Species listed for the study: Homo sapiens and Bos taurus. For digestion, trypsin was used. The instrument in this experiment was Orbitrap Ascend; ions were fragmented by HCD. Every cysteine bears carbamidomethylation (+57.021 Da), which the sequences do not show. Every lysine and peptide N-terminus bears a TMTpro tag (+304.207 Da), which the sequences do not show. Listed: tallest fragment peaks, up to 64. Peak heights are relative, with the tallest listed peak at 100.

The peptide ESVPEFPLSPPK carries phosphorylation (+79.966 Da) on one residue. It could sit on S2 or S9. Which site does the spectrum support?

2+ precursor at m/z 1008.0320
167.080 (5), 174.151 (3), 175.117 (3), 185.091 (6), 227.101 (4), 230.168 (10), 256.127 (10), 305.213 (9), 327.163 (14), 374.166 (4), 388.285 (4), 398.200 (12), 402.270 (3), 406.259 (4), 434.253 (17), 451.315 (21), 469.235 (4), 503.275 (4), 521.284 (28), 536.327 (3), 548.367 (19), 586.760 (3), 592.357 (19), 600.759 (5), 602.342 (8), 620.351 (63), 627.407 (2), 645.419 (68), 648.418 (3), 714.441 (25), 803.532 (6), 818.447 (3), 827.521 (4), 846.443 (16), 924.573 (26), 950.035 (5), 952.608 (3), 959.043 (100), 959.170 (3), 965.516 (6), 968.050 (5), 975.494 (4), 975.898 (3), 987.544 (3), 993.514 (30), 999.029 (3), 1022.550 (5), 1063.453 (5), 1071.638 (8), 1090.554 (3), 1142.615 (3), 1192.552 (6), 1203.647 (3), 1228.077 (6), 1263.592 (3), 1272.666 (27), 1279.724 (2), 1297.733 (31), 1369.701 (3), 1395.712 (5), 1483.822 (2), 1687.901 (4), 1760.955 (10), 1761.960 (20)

The fragment evidence, b2 at 521.284, b3 at 620.351 and b6 at 993.514, agrees with S9 but not with S2. Localized to S9: ESVPEFPLS[Phospho]PPK.

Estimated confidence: almost certain, 99%
Ions assigned:
y1: 451.315
y2: 548.367
y3: 645.419
y6: 1022.550
y9: 1395.712
b1: 434.253
b2: 521.284
b3: 620.351
b5: 846.443
b6: 993.514
b7: 1090.554
b8: 1203.647
y3-H2O: 627.407
y4-H3PO4: 714.441
y5-H3PO4: 827.521
y6-H3PO4: 924.573
y7-H3PO4: 1071.638
y7-H3PO4++: 536.327
y9-H3PO4: 1297.733
y11-H3PO4: 1483.822
b2-H2O: 503.275
b3-H2O: 602.342
b6-H2O: 975.494
b9-H3PO4: 1272.666
a1: 406.259
a3: 592.357
a5: 818.447
a6: 965.516
precursor-H3PO4++: 959.043
precursor-H2O++: 999.029
int PE: 227.101
int PEF: 374.166
cleaved tag: 305.213